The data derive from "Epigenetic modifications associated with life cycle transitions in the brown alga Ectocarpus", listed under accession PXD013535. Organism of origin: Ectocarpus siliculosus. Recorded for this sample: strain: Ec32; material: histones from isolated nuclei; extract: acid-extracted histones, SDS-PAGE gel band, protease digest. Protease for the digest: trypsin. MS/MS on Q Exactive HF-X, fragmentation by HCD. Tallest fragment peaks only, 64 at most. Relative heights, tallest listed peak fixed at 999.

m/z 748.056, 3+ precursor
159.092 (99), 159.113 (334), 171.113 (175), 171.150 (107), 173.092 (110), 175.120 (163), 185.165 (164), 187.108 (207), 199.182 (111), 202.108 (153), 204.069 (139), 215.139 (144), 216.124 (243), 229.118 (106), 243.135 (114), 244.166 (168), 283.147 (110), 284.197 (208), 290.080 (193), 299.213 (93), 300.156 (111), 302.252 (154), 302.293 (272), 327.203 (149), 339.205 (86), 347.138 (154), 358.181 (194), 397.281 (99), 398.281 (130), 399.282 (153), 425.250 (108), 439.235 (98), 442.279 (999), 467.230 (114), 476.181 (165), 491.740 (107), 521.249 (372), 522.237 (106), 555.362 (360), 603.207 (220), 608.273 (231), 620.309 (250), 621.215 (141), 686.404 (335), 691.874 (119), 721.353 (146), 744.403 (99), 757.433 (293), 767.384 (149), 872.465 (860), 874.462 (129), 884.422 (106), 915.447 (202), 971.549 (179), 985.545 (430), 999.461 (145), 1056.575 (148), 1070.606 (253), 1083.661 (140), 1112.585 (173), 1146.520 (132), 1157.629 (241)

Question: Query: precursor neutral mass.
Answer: In daltons, 2241.146, from (m/z − 1.00728) × 3.

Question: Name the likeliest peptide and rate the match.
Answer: SVC(cam)EPLQTGITAIDAMIPIGR (near certain)

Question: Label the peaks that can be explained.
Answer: {"y1": 175.12, "y4": 442.28, "y5": 555.36, "y6": 686.40, "y7": 757.43, "y8": 872.47, "y9": 985.55, "y10": 1056.58, "y11": 1157.63, "b2": 187.11, "b3": 347.14, "b4": 476.18, "y4-NH3": 425.25, "a2": 159.11, "int(AID)": 300.16, "int(PLQ)": 339.21}

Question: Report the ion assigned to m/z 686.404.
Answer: The ion at m/z 686.404 is y6, corresponding to the last 6 residues (MIPIGR), charge 1+.

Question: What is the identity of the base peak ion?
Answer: m/z 442.279 is identified as y4, representing the last 4 residues (PIGR), charge 1+.